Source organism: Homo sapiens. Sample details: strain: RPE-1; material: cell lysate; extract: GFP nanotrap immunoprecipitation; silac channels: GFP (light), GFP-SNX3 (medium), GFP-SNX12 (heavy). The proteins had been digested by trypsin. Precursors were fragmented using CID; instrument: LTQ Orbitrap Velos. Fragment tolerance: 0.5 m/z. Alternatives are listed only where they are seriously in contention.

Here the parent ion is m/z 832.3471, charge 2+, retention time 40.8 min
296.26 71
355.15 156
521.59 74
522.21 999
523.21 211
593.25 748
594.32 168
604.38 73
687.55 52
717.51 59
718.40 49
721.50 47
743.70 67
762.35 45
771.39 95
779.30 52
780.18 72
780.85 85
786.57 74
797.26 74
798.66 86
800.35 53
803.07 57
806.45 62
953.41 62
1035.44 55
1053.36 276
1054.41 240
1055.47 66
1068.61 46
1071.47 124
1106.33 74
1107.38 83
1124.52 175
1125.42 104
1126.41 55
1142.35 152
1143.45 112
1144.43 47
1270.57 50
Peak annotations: 296.26 = y2+ | 522.21 = y4+ | 523.21 = y4+ M+1 | 593.25 = y5+ | 594.32 = y5+ M+1 | 806.45 = y7+ | 953.41 = y8+ | 1053.36 = b9-H2O+ | 1071.47 = b9+ | 1124.52 = b10-H2O+ | 1125.42 = b10-H2O+ M+1 | 1142.35 = b10+ | 1143.45 = b10+ M+1 | 1270.57 = y11+
Rank 1: EYTSDDM[+15.9949]NVAPEDR[+6.0201] (99%)
Modifications: oxidation on M7 and a heavy SILAC label on R14
Error: +1.3 ppm
Cleavages seen: 6 of 13
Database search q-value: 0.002
Protein's organism: Homo sapiens
Precursor neutral mass: 1662.680 Da
Order taken from the database: E1-T3, S4-D6, N8-V9, P11-E12, D13-R14